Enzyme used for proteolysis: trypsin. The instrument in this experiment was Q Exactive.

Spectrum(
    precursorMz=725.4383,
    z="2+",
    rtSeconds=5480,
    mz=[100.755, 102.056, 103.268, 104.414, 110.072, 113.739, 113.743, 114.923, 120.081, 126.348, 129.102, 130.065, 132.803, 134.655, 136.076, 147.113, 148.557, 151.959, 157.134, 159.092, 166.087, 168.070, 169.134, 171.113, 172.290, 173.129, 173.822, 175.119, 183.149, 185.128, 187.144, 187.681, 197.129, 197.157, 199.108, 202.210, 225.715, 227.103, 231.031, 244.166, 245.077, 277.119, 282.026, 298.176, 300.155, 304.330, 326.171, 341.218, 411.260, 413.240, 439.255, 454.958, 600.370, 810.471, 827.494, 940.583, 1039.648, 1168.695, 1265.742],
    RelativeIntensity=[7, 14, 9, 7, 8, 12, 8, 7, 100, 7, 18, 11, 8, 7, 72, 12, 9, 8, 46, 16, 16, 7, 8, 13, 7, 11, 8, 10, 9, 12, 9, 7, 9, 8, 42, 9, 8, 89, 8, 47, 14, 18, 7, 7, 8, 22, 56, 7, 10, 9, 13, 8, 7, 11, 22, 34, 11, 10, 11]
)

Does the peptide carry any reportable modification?
None.

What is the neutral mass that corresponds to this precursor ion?
That works out to 1448.862 Da: (m/z − 1.00728) × 2.

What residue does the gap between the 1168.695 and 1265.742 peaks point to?
Here the gap is 97.047, a match for proline (P) with its residue mass of 97.053.

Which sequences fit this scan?
AIPEVIQVVSGLPK [high]

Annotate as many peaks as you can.
147.113 y1+; 244.166 y2+; 600.370 y6+; 827.494 y8+; 940.583 y9+; 1039.648 y10+; 1168.695 y11+; 1265.742 y12+; 185.128 b2+; 129.102 y1-H2O+; 341.218 y7-H2O++; 810.471 y8-NH3+; 157.134 a2+; 326.171 internal-PEV; 439.255 internal-IPEV; 102.056 imm. E